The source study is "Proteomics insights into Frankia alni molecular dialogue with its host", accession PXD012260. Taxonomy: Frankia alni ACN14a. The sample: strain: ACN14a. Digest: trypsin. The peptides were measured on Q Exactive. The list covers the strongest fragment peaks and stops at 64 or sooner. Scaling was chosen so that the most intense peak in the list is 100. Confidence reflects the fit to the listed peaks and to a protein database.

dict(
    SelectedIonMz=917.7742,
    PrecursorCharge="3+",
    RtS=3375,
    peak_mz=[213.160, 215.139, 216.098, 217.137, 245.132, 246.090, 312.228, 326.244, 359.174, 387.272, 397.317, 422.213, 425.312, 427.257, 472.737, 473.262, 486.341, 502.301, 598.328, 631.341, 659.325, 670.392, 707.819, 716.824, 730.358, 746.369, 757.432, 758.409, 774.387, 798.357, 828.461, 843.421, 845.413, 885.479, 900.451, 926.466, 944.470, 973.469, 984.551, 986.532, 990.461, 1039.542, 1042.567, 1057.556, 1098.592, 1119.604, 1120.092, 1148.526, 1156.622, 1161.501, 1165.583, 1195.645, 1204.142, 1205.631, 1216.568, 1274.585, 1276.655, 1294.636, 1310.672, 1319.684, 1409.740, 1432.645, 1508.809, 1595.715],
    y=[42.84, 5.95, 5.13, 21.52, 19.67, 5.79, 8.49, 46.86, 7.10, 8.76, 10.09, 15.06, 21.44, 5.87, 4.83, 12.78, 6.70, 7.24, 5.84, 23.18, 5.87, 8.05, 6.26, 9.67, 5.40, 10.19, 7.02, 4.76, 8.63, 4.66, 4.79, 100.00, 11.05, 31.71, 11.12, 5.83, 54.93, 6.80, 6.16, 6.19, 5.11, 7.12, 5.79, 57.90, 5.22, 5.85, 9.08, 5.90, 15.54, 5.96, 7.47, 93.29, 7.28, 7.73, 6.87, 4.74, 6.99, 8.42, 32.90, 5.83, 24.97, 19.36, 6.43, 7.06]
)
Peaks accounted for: y4 (502.301), y5 +E (631.341), y6 +D (746.369), y7 +P (843.421), y7(2+) (422.213), y8 +T (944.470), y8(2+) (472.737), y9 +L (1057.556), y10 +V (1156.622), y11 +Y (1319.684), b2 +ML (245.132), b5 +LDW (659.325), b6 +A (730.358), b11 (1216.568), b13 +SE (1432.645), b13(2+) (716.824), b14 +Y (1595.715), b14(2+) (798.357), y8-H2O (926.466), y9-H2O (1039.542), b13-H2O(2+) (707.819), a2 (217.137), int(VL) (213.160), int(LT) (215.139)
Best candidate: MLLDWADKGADSEYVLTPDEVVER
Confidence: very high
Modifications: none | Formula: C121H187N29O42S | Monoisotopic mass: 2750.3109 Da | Precursor error: -3.7 ppm | Explained intensity: 48% | Bond coverage: 12 of 23 | Source protein: Thioredoxin domain-containing protein (FRAAL5494, Q0REI3) | Position in protein: 269-292 | Protein's organism: Frankia alni | Stretches of unproven order: M1-L2, L3-W5, D7-D11, S12-E13, V21-R24